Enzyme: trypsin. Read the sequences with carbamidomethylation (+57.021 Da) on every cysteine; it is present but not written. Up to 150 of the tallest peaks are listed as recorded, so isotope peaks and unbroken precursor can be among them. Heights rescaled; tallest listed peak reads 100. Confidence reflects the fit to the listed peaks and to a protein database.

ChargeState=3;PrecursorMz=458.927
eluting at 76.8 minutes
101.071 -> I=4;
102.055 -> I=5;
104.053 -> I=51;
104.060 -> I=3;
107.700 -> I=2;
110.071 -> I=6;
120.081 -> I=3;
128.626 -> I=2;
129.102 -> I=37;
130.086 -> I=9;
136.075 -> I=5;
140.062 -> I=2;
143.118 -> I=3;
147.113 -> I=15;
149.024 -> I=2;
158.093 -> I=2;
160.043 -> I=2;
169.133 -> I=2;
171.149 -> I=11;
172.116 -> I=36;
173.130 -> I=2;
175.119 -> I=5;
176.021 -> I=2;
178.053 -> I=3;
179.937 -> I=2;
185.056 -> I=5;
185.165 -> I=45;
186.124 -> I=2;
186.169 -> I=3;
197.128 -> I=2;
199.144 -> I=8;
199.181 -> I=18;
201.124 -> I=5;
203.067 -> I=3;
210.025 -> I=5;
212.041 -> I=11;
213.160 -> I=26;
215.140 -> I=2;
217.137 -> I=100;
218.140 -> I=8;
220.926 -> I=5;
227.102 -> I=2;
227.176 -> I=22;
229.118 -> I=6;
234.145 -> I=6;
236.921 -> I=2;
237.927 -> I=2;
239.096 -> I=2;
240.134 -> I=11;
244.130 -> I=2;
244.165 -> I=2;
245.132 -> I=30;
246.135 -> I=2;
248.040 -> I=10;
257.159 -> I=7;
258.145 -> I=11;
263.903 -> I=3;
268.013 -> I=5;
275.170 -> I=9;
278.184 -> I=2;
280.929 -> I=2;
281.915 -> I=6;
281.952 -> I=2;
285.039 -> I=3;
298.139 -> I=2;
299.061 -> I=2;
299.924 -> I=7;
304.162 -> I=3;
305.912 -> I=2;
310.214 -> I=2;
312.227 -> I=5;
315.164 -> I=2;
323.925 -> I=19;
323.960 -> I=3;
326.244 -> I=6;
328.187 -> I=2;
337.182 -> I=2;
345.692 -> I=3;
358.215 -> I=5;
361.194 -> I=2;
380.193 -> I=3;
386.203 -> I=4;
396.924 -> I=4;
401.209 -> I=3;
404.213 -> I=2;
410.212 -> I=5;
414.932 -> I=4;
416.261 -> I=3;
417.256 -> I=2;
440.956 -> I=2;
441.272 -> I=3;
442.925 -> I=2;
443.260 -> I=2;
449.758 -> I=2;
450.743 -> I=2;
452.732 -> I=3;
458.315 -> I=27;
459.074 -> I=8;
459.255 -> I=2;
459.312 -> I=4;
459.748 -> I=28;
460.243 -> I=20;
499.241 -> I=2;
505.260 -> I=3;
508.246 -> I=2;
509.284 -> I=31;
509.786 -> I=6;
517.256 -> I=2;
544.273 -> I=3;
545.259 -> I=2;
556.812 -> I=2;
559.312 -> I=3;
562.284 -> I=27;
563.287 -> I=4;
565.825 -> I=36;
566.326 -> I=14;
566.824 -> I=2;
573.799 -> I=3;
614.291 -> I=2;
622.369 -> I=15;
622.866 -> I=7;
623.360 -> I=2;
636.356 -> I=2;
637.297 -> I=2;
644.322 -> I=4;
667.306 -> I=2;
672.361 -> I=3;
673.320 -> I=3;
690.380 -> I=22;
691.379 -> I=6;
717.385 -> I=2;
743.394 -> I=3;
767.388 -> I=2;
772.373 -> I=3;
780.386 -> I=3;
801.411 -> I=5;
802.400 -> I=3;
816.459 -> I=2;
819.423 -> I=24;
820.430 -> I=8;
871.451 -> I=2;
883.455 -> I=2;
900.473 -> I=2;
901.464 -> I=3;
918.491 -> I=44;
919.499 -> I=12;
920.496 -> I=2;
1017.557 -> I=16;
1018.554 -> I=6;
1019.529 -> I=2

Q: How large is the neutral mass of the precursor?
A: Taking the proton mass 1.00728 off the m/z and then multiplying by 3 gives 1373.759 Da.

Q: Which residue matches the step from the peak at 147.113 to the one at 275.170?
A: The difference is 128.057, which corresponds to glutamine (Q), residue mass 128.059.

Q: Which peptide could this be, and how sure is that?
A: MLLVVEKGTEQK - firm

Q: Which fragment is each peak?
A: a2 217.137; imm(M) 104.053; LV-CO internal 185.165; y8 918.491; y1-H2O 129.102; y10 2+ 565.825; y9 2+ 509.284; b2 245.132; y5 562.284; LV internal 213.160; y7 819.423; y6 690.380; LL internal 227.176; LL-CO internal 199.181; y9 1017.557; y1 147.113; y11 2+ 622.369; y10 2+ 13C 566.326; y8 13C 919.499; VV-CO internal 171.149; y2-NH3 258.145; y1-NH3 130.086; y2 275.170; VV internal 199.144; y7 13C 820.430; a2 13C 218.140; y2-H2O 257.159; y11 2+ 13C 622.866; y9 2+ 13C 509.786; y6 13C 691.379; LLV internal 326.244; VE internal 229.118; y9 13C 1018.554; VE-CO internal 201.124; y7-H2O 801.411; y7 2+ 410.212; LVV internal 312.227; b3 358.215; imm(E) 102.055; y5 13C 563.287; y3-H2O 386.203; imm(Q) 101.071; y4 505.260; y6-H2O 672.361; y8-NH3 901.464; y6 2+ 345.692; LV-CO internal 13C 186.169; LVVE internal 441.272; y5-H2O 544.273; y7-NH3 802.400; y7-H2O 2+ 401.209; b2 13C 246.135; y8 13C2 920.496; y8-H2O 900.473; y8-H2O 2+ 450.743; y5-NH3 545.259; VVE internal 328.187; y3 404.213; y10 2+ 13C2 566.824; KG internal 186.124; y6-NH3 2+ 337.182; EKG internal 315.164; y4-H2O 2+ 244.130